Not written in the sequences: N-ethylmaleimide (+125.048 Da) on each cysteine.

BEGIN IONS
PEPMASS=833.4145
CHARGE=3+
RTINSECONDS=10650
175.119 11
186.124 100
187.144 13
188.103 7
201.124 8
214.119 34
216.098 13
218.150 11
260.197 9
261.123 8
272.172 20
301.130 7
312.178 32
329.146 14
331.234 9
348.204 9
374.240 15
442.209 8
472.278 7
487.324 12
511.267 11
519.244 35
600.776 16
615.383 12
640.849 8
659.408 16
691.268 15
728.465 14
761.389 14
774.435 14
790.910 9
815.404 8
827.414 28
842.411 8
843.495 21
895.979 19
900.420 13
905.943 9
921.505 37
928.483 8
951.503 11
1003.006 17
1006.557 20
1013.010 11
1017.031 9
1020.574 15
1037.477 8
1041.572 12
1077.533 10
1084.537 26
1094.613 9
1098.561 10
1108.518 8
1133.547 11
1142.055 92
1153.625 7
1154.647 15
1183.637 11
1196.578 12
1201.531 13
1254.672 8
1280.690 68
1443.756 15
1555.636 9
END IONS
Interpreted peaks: 218.150 (y2), 331.234 (y3), 659.408 (y6), 774.435 (y7), 921.505 (y8), 1020.574 (y9), 1183.637 (y10), 1280.690 (y11), 640.849 (y11++), 1443.756 (y12), 790.910 (y13++), 895.979 (y15++), 1017.031 (y17++), 1098.561 (y18++), 216.098 (b2), 201.124 (y2-NH3), 951.503 (y16-NH3++), 691.268 (b6-NH3), 900.420 (b8-H2O), 1037.477 (b9-H2O), 519.244 (b9-H2O++), 1201.531 (b10-NH3), 600.776 (b10-H2O++), 188.103 (a2), 827.414 (precursor-H2O+++), 261.123 (internal YP), 301.130 (internal HY), 348.204 (internal PIH), 511.267 (internal PIHY)
Proposed peptide: QSSYNQPIHYPYVFDSQLLAK
P(correct): 99%
Other contenders: none
PTMs: none
Chemical formula: C116H168N28O34
Monoisotopic mass: 2497.2278 Da
Matched intensity: 42%
Protein match: Obelus (obe, Q9VF56)
Protein's organism: Drosophila melanogaster
Precursor neutral mass: 2497.222 Da
Order not fixed by the main ion series: Q1-S2, N5-Q6, P7-I8, S16-L18, A20-K21

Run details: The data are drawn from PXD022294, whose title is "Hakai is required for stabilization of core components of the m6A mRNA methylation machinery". The specimen is from Drosophila melanogaster. Sample details: strain: S2R+; material: cells; genotype: control knockdown (lacZ dsRNA). Digestion: trypsin. Spectra were acquired by HCD fragmentation; the instrument was Q Exactive Plus.